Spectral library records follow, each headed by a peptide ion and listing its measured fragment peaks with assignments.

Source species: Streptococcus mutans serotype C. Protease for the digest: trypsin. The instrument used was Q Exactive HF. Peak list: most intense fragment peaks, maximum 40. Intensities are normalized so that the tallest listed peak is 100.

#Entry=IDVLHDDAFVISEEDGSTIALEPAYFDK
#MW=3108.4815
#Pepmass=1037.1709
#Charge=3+
# m/z (Th),abundance %,assignment
1845.8724,18,
1732.8116,20,
1633.7408,61,
1583.7504,5,b14
1576.7053,14,
1526.7142,5,y14
1515.8243,14,
1461.6914,8,
1354.6904,5,y12
1346.6652,17,
1267.6500,5,y11
1238.6350,37,b11
1199.6096,25,
1166.5989,20,y10
1125.5548,71,b10
1053.5249,61,y9
1052.5378,25,
1027.5038,24,
1026.4867,52,b9
999.4881,5,
982.4881,26,y8
953.4678,41,
913.4039,7,
879.4170,25,b8
869.4000,19,y7
852.4093,14,
851.4019,8,y7-18
808.3832,5,b7
740.3611,100,y6
645.3257,5,
594.2571,6,int PAYFD
572.2751,17,y4
522.3053,14,
409.2092,22,y3
341.2188,50,
332.1609,14,int PAY
303.6485,20,
262.1404,7,y2
228.1342,70,
213.1599,6,int VL
END
Assignment confidence: high, 99%